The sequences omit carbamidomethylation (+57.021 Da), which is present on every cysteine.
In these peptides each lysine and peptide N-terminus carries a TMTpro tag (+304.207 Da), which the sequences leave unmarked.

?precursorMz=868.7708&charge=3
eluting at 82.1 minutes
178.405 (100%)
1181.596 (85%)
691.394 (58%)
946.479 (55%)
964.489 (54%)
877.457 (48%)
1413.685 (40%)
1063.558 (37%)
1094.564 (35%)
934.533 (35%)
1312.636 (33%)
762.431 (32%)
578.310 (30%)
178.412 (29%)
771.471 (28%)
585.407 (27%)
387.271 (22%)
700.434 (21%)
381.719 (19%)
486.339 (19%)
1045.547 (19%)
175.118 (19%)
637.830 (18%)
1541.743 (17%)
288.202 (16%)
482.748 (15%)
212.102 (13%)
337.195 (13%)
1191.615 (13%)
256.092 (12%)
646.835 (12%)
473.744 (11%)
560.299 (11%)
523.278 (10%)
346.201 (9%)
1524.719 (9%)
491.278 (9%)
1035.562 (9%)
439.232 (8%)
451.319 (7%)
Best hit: GESLADSVQTMSCYADVVVLR [0.99]
Elemental formula: C104[13C]7H183N27[15N]2O38S2
Mass error: +0.4 ppm
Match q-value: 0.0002
What each peak is:
* 175.118 = y1
* 288.202 = y2
* 387.271 = y3
* 486.339 = y4
* 491.278 = b2
* 560.299 = b3-H2O
* 578.310 = b3
* 585.407 = y5
* 691.394 = b4
* 700.434 = y6
* 762.431 = b5
* 771.471 = y7
* 877.457 = b6
* 934.533 = y8
* 946.479 = b7-H2O
* 964.489 = b7
* 1035.562 = a8
* 1045.547 = b8-H2O
* 1063.558 = b8
* 1094.564 = y9
* 1181.596 = y10
* 1191.615 = b9
* 1312.636 = y11
* 1413.685 = y12
* 1524.719 = y13-NH3
* 1541.743 = y13

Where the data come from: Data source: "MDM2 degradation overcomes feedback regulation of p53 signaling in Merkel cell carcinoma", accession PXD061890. Organism of origin: Homo sapiens. The study tests whether degrading MDM2 (KTX-049, KT-253) activates p53 more potently than inhibiting it (DS-3032) in Merkel cell carcinoma. In this dataset, virus-positive MCC cell lines MKL-1 and WaGa were treated in triplicate with DMSO, KTX-049 or DS-3032 for 1 or 24 h. Their proteomes were profiled by TMT multiplexing, with each run being one fraction of a cell-line plex. The proteins underwent trypsin digestion. Spectra from Orbitrap Fusion Lumos, fragmentation method HCD.